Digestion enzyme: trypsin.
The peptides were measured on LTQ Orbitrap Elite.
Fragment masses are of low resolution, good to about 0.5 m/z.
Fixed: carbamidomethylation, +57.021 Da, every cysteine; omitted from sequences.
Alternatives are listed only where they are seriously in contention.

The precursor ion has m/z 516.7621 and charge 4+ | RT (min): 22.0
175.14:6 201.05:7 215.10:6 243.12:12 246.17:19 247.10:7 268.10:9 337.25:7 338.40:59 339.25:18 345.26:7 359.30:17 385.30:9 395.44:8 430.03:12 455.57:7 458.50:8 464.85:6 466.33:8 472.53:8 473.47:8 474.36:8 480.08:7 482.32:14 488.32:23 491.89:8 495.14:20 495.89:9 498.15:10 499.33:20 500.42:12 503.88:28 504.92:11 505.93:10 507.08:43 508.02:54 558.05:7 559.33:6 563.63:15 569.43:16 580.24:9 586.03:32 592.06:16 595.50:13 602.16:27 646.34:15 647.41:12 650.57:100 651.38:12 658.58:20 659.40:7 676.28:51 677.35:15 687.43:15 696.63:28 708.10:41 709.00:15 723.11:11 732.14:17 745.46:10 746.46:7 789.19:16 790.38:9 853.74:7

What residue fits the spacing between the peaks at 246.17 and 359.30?
The distance between the peaks is 113.13, which fits the residue mass of leucine or isoleucine (L/I), 113.08.

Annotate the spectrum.
y1 (175.14), a2 (215.10), b2 (243.12), y2 (246.17), y6++ (337.25), y3 (359.30), y4 (488.32), y10++ (508.02), b13++ (696.63), b14-H2O++ (723.11), b14++ (732.14), b15++ (789.19), b16++ (853.74)

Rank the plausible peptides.
ELHIGCDKPLGGNANEIAR (confident)